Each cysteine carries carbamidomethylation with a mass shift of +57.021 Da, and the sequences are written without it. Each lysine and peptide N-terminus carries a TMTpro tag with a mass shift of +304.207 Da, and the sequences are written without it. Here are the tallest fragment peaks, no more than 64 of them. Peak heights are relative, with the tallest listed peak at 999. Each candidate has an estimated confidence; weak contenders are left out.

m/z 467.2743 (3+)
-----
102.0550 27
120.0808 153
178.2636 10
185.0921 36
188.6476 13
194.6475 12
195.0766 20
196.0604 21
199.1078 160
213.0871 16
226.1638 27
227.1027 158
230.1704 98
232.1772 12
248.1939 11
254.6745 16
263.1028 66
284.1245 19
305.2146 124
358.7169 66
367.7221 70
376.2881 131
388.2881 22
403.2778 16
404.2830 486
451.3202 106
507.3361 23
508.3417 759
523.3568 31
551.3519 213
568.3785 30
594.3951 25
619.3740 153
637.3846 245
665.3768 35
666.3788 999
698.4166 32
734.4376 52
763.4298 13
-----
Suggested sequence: VFDPEGK (very strong)
Formula: C52[13C]14H104N10[15N]4O18
Theoretical neutral mass: 1398.8004 Da
Matched intensity: 92%
Protein match: Myosin regulatory light chain 2, ventricular/cardiac muscle isoform (Myl2, P51667)
Protein positions: 105-111
Species: Mus musculus
Assignments:
-----
102.0550 27 = Imm-E
120.0808 153 = Imm-F
178.2636 10 = ?
185.0921 36 = int DP-CO
188.6476 13 = ?
194.6475 12 = ?
195.0766 20 = ?
196.0604 21 = ?
199.1078 160 = int PE-CO
213.0871 16 = int DP
226.1638 27 = y1²⁺
227.1027 158 = int PE
230.1704 98 = ?
232.1772 12 = ?
248.1939 11 = ?
254.6745 16 = y2²⁺
263.1028 66 = int FD
284.1245 19 = int PEG
305.2146 124 = whole tag
358.7169 66 = y4-H2O²⁺
367.7221 70 = y4²⁺
376.2881 131 = a1
388.2881 22 = ?
403.2778 16 = ?
404.2830 486 = b1
451.3202 106 = y1
507.3361 23 = ?
508.3417 759 = y2
523.3568 31 = a2
551.3519 213 = b2
568.3785 30 = ?
594.3951 25 = ?
619.3740 153 = y3-H2O
637.3846 245 = y3
665.3768 35 = ?
666.3788 999 = b3
698.4166 32 = ?
734.4376 52 = y4
763.4298 13 = b4
-----

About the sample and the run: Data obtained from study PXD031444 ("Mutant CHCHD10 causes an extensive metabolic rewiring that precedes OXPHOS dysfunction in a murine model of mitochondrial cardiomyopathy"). The sample material stems from Mus musculus. Recorded for this sample: material: heart. Protein digestion was performed with trypsin. Spectra were recorded on Orbitrap Fusion Lumos using HCD fragmentation.